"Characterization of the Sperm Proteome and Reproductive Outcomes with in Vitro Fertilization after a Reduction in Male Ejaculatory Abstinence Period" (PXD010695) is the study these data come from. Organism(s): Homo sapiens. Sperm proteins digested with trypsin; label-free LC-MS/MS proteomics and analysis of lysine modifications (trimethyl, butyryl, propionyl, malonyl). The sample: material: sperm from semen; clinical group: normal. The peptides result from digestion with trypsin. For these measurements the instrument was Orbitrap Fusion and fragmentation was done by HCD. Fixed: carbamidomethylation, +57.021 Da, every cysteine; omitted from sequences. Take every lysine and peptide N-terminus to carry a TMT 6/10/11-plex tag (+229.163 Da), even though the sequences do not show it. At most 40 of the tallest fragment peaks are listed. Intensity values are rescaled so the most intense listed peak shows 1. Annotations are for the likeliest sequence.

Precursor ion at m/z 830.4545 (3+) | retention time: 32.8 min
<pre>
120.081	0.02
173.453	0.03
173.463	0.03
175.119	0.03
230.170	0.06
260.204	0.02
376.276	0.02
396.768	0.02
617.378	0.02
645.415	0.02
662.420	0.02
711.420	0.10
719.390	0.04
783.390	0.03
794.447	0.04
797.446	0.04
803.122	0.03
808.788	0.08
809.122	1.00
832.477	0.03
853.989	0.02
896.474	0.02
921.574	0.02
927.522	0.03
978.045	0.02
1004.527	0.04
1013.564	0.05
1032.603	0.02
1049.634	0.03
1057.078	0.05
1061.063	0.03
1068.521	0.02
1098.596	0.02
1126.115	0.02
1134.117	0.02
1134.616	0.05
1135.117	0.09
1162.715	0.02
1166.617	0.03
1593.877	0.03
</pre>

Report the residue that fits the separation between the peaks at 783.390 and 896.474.
The observed gap, 113.084, agrees with the residue mass of leucine or isoleucine (L/I), 113.084.

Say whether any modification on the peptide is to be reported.
Modified: yes (oxidation on M1 and deamidation on N8).

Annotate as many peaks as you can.
y1+ +R = 175.119 | y4++ +LFK = 396.768 | y5+ +E = 921.574 | y6+ +Q = 1049.634 | y7+ +I = 1162.715 | y8++ +A = 617.378 | y10++ +ST = 711.420 | y12+ +GN[+0.9840] = 1593.877 | y12++ = 797.446 | y13++ +I = 853.989 | y14++ +F = 927.522 | y15++ +T = 978.045 | y16++ +A = 1013.564 | y17++ +S = 1057.078 | b5+ = 783.390 | b6+ +I = 896.474 | b8+ +GN[+0.9840] = 1068.521 | y3-NH3+ = 662.420 | y6-NH3+ = 1032.603 | b5-CH4SO+ = 719.390 | b6-CH4SO+ = 832.477 | b8-CH4SO+ = 1004.527 | precursor-CH4SO+++ = 809.122 | imm(F) = 120.081 | whole tag = 230.170

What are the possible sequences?
M[+15.9949]SATFIGN[+0.9840]STAIQELFKR [firm]

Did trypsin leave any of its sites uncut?
The peptide has 1, after K17.